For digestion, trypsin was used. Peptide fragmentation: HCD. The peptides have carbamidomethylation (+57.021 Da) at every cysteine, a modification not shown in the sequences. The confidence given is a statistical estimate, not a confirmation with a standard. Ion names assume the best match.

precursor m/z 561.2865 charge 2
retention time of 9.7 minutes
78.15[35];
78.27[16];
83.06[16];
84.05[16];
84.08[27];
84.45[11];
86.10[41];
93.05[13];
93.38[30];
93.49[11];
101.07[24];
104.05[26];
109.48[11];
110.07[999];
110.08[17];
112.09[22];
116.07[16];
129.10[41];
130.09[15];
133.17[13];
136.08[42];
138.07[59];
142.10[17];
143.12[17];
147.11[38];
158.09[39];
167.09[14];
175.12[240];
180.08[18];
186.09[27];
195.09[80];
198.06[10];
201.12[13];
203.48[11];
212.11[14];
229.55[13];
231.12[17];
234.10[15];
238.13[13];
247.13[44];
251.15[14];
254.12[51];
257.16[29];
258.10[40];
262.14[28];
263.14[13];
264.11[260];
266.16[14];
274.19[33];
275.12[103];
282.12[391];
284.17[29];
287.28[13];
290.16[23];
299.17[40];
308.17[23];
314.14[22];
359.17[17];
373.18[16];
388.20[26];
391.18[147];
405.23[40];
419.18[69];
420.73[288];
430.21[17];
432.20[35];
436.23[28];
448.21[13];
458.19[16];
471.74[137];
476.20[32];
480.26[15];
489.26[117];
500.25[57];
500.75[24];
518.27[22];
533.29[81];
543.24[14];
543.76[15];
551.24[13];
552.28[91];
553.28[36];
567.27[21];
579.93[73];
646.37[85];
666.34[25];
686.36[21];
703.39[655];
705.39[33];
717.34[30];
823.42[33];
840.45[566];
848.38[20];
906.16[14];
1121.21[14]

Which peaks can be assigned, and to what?
175.12 y1, 274.19 y2, 405.23 y3, 533.29 y4, 646.37 y5, 703.39 y6, 840.45 y7, 420.73 y7++, 489.26 y8++, 282.12 b3, 419.18 b4, 476.20 b5, 717.34 b7, 359.17 b7++, 848.38 b8, 158.09 y1-NH3, 257.16 y2-NH3, 388.20 y3-NH3, 686.36 y6-NH3, 823.42 y7-NH3, 264.11 b3-H2O, 458.19 b5-H2O, 254.12 a3, 391.18 a4, 552.28 p-H2O++, 167.09 internal GH-CO, 195.09 internal GH, 231.12 internal MV, 247.13 internal HH-CO, 275.12 internal HH, 299.17 internal GIQ, 308.17 internal HGI, 430.21 internal GIQM, 436.23 internal HGIQ, 84.05 immonium Q-NH3, 86.10 immonium L/I, 101.07 immonium Q, 104.05 immonium M, 110.07 immonium H, 112.09 immonium R-NH3

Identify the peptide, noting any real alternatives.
{"SGHHGIQMVR": "confident, 99%"}

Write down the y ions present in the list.
y1, y2, y3, y4, y5, y6, y7 and y8.

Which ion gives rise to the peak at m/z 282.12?
That's b3 at m/z 282.12, in other words the first 3 residues (SGH), charge 1+.

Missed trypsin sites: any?
It has none.